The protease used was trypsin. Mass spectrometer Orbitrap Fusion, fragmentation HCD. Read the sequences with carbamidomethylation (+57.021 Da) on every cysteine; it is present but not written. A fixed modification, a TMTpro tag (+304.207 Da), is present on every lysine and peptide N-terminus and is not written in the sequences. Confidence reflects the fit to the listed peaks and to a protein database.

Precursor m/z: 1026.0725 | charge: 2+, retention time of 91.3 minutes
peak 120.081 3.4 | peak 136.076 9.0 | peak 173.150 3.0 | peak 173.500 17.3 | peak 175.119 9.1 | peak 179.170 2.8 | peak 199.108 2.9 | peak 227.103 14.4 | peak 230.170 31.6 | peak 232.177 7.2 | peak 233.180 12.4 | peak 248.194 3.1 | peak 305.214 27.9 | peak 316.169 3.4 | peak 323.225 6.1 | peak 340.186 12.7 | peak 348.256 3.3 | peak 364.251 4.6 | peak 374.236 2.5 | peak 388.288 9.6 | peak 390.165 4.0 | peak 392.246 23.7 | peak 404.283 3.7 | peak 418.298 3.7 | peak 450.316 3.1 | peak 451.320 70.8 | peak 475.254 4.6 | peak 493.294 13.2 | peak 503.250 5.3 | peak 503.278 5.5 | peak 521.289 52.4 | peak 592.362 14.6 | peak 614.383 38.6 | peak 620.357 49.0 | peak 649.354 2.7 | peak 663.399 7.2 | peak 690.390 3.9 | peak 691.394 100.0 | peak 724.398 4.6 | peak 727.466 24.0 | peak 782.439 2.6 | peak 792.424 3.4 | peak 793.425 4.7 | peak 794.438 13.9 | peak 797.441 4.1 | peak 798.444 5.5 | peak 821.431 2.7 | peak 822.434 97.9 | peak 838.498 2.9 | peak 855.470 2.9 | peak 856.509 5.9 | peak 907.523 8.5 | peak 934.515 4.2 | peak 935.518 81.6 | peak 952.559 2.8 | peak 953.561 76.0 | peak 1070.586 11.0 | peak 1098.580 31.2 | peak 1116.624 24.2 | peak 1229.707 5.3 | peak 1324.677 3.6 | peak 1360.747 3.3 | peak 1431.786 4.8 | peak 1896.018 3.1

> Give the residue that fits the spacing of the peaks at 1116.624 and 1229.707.
With a residue mass of 113.084, leucine or isoleucine (L/I) matches the gap of 113.083.

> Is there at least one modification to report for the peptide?
No, there is none to report.

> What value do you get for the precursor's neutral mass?
Subtract 1.00728 from the m/z and multiply the result by 2: 2050.130 Da.

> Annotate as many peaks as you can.
  136.08 immonium Y
  199.11 internal-PE-CO
  227.10 internal-PE
  305.21 cleaved tag
  316.17 internal-AML
  340.19 internal-PEL
  364.25 a1
  390.17 internal-YPE
  392.25 b1
  451.32 y1
  493.29 a2
  503.25 internal-LYPE
  503.28 b2-H2O
  521.29 b2
  592.36 a3
  614.38 y2
  620.36 b3
  663.40 a4
  691.39 b4
  727.47 y3
  794.44 a5
  822.43 b5
  838.50 y4-H2O
  856.51 y4
  907.52 a6
  935.52 b6
  953.56 y5
  1070.59 a7
  1098.58 b7
  1116.62 y6
  1229.71 y7
  1324.68 b9
  1360.75 y8
  1431.79 y9

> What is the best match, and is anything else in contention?
SEVAMLYPELYK
Confidence in the match: almost certain

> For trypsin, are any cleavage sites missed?
No missed sites.

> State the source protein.
Phospholipid-transporting ATPase (Atp9a, A0A8I6GI47), residues 958 to 969 (shared; other genes: 1).

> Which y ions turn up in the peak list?
y1, y2, y3, y4, y5, y6, y7, y8 and y9.

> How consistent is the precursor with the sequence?
Taking 1026.0726 as the calculated m/z, the error equals -0.1 ppm.